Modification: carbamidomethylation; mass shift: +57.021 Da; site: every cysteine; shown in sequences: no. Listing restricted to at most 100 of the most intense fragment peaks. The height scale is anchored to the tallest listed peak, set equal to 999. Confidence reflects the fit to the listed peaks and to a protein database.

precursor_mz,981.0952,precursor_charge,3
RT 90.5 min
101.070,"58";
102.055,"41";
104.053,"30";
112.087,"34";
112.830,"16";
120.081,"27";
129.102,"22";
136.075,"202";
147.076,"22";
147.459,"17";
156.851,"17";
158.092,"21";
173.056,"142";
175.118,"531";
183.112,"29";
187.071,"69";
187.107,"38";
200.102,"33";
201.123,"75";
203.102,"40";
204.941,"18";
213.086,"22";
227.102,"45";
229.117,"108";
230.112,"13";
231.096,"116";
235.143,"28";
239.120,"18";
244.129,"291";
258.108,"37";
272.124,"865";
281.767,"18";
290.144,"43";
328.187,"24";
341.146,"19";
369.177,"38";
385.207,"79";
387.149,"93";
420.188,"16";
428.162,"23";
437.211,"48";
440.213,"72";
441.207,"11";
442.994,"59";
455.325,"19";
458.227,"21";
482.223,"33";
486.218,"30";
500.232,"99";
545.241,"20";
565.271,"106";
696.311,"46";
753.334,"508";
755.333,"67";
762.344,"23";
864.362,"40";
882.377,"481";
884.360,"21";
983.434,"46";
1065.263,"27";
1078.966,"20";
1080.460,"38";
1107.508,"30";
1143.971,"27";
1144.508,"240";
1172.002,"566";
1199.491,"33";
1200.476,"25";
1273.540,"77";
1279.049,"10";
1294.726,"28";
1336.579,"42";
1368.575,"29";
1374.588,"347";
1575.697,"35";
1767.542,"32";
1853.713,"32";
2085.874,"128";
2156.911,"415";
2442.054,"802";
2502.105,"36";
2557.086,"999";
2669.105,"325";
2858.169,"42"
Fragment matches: y1 +R = 175.118; y2 +D = 290.144; y3 +F = 437.211; y4 +Q = 565.271; y5 +M = 696.311; y6 +G = 753.334; y7 +E = 882.377; y9 +YV = 1144.508; y10 +E = 1273.540; y11 +T = 1374.588; y17 = 2085.874; y18 +A = 2156.911; y18^2 = 1078.966; y20^2 +GE = 1172.002; y21 +V = 2442.054; y22 +D = 2557.086; y22^2 = 1279.049; b2 +DG = 173.056; b3 +V = 272.124; b4 +I = 385.207; b5 +D = 500.232; y1-NH3 = 158.092; y3-NH3 = 420.188; y7-H2O = 864.362; b5-H2O = 482.223; a3 = 244.129; internal-TV-H2O = 183.112; internal-GE = 187.071; internal-AQ = 200.102; internal-TV = 201.123; internal-TE-CO = 203.102; internal-TE-H2O = 213.086; internal-ID = 229.117; internal-QT = 230.112; internal-TE = 231.096; internal-GEA = 258.108; internal-VID = 328.187; immonium Q = 101.070; immonium E = 102.055; immonium M = 104.053; immonium R-NH3 = 112.087; immonium F = 120.081; immonium Y = 136.075
ID: DGVIDVGEAQTMETVTEYVEGMQFDR + a sodium ion in place of a proton (+21.982 Da) (site open)
ID confidence: strong
Alternative assignments: none in contention
Source protein: Chaperonin GroEL (groEL, A0AA87TFM2)

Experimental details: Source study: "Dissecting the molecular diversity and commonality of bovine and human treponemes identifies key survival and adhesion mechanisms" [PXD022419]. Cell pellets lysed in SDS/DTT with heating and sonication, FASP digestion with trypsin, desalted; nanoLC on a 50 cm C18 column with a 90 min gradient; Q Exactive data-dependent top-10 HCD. Sample conditions: material: cell pellet. Peptides were generated by digestion with trypsin. MS instrument: Q Exactive.